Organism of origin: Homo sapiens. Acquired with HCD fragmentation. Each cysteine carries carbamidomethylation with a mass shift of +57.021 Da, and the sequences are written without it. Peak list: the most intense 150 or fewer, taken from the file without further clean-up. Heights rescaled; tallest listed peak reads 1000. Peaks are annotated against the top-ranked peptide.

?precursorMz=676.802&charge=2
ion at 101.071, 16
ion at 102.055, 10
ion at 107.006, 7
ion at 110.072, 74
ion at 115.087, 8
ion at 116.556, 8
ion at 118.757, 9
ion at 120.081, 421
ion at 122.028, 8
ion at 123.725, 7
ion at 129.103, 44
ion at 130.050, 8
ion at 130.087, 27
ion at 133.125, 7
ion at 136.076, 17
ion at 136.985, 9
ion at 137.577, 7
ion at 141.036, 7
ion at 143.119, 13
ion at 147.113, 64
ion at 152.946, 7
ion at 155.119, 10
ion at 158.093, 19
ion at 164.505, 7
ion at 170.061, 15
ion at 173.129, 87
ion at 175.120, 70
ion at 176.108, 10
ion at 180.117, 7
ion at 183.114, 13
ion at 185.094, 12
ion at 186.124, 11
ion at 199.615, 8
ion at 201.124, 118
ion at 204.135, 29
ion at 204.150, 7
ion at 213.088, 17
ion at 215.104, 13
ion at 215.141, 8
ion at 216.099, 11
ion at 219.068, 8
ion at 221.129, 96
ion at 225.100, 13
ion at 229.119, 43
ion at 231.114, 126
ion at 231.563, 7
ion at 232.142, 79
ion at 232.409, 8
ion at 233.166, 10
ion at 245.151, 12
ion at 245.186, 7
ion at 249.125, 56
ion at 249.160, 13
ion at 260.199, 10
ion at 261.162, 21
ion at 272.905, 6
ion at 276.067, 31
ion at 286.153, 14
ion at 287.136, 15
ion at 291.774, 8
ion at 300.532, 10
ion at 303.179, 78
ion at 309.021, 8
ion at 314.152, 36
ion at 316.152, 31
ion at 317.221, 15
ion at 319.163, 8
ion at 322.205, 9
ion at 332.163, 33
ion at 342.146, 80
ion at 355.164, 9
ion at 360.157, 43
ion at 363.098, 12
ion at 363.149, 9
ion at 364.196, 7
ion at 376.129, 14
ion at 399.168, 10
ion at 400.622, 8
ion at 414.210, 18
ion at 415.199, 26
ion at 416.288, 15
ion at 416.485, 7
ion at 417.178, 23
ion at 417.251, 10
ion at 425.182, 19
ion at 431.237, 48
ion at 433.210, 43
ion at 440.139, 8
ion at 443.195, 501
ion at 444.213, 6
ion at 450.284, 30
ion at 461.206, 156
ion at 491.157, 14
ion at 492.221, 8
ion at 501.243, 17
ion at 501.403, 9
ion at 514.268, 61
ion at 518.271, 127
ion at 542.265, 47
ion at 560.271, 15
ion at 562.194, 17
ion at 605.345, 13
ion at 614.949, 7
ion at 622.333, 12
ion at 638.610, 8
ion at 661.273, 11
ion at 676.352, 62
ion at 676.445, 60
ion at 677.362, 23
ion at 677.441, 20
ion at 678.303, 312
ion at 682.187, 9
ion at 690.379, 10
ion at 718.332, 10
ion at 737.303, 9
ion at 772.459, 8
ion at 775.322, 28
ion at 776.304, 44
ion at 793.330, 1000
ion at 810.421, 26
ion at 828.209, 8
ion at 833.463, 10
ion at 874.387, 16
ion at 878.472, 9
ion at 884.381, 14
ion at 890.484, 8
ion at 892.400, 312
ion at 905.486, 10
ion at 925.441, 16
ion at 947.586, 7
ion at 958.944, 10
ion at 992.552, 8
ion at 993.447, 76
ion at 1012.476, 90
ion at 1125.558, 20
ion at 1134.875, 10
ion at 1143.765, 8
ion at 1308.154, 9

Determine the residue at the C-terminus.
R, arginine.

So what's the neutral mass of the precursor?
The expression (m/z − 1.00728) × 2 evaluates to 1351.589 Da.

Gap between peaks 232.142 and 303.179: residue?
The two peaks differ by 71.037; this matches alanine (A), residue mass 71.037.

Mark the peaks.
175.120 [y1 +R] | 232.142 [y2 +G] | 303.179 [y3 +A] | 431.237 [y4 +Q] | 518.271 [y5 +S] | 793.330 [y7 +DC] | 892.400 [y8 +V] | 993.447 [y9 +T] | 213.088 [b2 +[-17.0265]-QT] | 360.157 [b3 +F] | 461.206 [b4 +T] | 560.271 [b5 +V] | 158.093 [y1-NH3] | 286.153 [y3-NH3] | 414.210 [y4-NH3] | 501.243 [y5-NH3] | 661.273 [y6-NH3] | 775.322 [y7-H2O] | 776.304 [y7-NH3] | 874.387 [y8-H2O] | 342.146 [b3-H2O] | 443.195 [b4-H2O] | 542.265 [b5-H2O] | 185.094 [a2] | 332.163 [a3] | 433.210 [a4] | 173.129 [internal TV-CO] | 183.114 [internal TV-H2O] | 201.124 [internal TV] | 215.104 [internal VD] | 216.099 [internal SQ] | 221.129 [internal TF-CO] | 231.114 [internal TF-H2O] | 249.125 [internal TF] | 276.067 [internal DC] | 287.136 [internal SQA] | 316.152 [internal TVD] | 363.098 [internal DCS] | 376.129 [internal CSQ] | 491.157 [internal DCSQ] | 101.071 [imm. Q] | 120.081 [imm. F]

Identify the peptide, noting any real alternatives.
[-17.0265]-QTFTVDCSQAGR, 99%